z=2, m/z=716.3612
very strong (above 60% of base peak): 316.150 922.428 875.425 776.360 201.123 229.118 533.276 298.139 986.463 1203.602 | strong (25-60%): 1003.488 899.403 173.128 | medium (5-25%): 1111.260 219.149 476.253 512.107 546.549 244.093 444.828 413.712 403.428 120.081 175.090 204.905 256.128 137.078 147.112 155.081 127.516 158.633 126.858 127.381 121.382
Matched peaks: y1 +K = 147.112, y4 +PTM = 476.253, y5 +G = 533.276, y7 +NE = 776.360, y8 +V = 875.425, y9 +Q = 1003.488, y11 +SI = 1203.602, b2 +VE = 229.118, b3 +S = 316.150, y9-NH3 = 986.463, b3-H2O = 298.139, a2 = 201.123, int GP = 155.081, int NE = 244.093, int GPT = 256.128
Plausible peptides:
#1 VESIQVNEGPTMK: almost certain
PTMs: none | Formula: C60H102N16O22S | Calculated monoisotopic mass: 1430.7075 Da | Precursor mass error: +0.2 ppm | Backbone bonds with an ion: 8 of 12 | From protein: Large ribosomal subunit protein uL22 (rplV, A0A2K8UDM2) | Residues: 71-83 | Protein's organism: Candidatus Thiodictyon | Measured neutral mass: 1430.708 Da | Order not shown by the fragments: V1-E2, N7-E8, P10-M12

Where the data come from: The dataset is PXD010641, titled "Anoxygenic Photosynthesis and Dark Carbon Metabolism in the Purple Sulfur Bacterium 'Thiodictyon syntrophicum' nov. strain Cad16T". The sample comes from Candidatus Thiodictyon syntrophicum str. Cad16. Experimental condition: strain: Cad16T; genome: GCA_002813775.1; material: cells from in situ dialysis bag culture; medium: autotrophic Pfennig's medium II; setting: Lake Cadagno chemocline, in situ. Proteins were digested with trypsin. Setup: Q Exactive, HCD.